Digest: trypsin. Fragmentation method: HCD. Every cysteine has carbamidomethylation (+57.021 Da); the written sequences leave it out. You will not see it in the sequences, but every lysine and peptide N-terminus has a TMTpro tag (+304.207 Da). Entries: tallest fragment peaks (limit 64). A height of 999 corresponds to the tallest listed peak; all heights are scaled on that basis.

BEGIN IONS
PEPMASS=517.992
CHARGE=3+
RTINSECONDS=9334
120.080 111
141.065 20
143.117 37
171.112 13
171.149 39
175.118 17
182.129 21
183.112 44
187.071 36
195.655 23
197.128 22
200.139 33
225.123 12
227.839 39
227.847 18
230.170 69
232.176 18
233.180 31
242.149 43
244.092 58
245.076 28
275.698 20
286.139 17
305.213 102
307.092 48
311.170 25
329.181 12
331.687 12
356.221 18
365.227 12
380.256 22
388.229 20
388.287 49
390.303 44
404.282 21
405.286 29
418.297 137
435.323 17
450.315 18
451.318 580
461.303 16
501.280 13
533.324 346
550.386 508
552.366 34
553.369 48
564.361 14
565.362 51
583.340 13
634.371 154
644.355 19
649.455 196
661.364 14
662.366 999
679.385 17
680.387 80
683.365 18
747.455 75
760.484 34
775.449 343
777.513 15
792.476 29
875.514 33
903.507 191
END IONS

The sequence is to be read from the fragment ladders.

Neutral precursor mass: 1550.954 Da, from m/z 517.992 at charge 3+.

y ladder from the C-terminus, baseline water + proton = 19.018:
y1 451.318: +432.300 = K(+304.21)
y2 550.386: +99.068 = V
y3 649.455: +99.069 = V
y4 777.513: +128.058 = Q
MH+ minus the last y ion: 774.45 = a gap, not read here

b series, reading in from the N-terminus, initial value a proton (1.007):
b1 418.297: +417.290 = L/I with the terminal +304.21
b2 533.324: +115.027 = D
b3 662.366: +129.042 = E
b4 775.449: +113.083 = L/I
b5 903.507: +128.058 = Q
Final b -> MH+ less water: 630.44 = a gap, not read here

The assignment is IDELQVVK, and calculation gives its mass as 1550.953 Da. Caveat: nothing in these steps tells L from I.

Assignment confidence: very strong
Ions assigned: 451.318 [y1]; 550.386 [y2]; 275.698 [y2++]; 649.455 [y3]; 777.513 [y4]; 418.297 [b1]; 533.324 [b2]; 662.366 [b3]; 775.449 [b4]; 903.507 [b5]; 760.484 [y4-NH3]; 644.355 [b3-H2O]; 390.303 [a1]; 634.371 [a3]; 747.455 [a4]; 875.514 [a5]; 242.149 [int(LQ)]; 245.076 [int(DE)]; 305.213 [cleaved tag]